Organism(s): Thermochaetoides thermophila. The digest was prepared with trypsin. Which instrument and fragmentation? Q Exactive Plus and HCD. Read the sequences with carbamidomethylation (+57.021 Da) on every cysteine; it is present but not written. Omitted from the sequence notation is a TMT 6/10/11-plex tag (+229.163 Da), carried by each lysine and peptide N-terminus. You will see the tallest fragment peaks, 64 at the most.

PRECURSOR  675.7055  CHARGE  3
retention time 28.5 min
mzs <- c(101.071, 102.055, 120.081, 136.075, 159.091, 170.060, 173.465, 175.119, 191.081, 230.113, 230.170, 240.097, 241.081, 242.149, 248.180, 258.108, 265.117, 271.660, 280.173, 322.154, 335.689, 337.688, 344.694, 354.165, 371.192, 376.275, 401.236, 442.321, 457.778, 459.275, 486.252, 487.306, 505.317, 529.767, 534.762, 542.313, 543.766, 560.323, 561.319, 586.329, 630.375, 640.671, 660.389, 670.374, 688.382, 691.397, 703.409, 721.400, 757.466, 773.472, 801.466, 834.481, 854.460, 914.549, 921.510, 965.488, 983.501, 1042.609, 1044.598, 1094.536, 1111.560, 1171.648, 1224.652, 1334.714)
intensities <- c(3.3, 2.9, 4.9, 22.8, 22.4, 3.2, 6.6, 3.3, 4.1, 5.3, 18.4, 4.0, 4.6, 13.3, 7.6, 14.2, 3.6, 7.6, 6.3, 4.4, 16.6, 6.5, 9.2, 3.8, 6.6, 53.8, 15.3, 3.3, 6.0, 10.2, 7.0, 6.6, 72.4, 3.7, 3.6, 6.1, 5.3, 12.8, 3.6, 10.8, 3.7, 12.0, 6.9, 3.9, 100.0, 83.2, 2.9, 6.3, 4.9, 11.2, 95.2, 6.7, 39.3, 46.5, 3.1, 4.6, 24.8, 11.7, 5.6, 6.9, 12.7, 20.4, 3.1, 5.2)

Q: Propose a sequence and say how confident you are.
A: TQTQILQEYWEK - 99%

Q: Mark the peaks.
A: imm Q at 101.071; imm E at 102.055; imm Y at 136.075; imm W at 159.091; int(QT) at 230.113; tag ion at 230.170; int(QE-H2O) at 240.097; int(QI) at 242.149; int(QE) at 258.108; y3-NH3++ at 337.688; int(LQE) at 371.192; y1+ at 376.275; b2+ at 459.275; y2-H2O+ at 487.306; y2+ at 505.317; b3-H2O+ at 542.313; b3+ at 560.323; a4+ at 660.389; b4-H2O+ at 670.374; b4+ at 688.382; y3+ at 691.397; a5+ at 773.472; b5+ at 801.466; y4+ at 854.460; b6+ at 914.549; y5-H2O+ at 965.488; y5+ at 983.501; b7+ at 1042.609; y6-NH3+ at 1094.536; y6+ at 1111.560; b8+ at 1171.648; y7+ at 1224.652; b9+ at 1334.714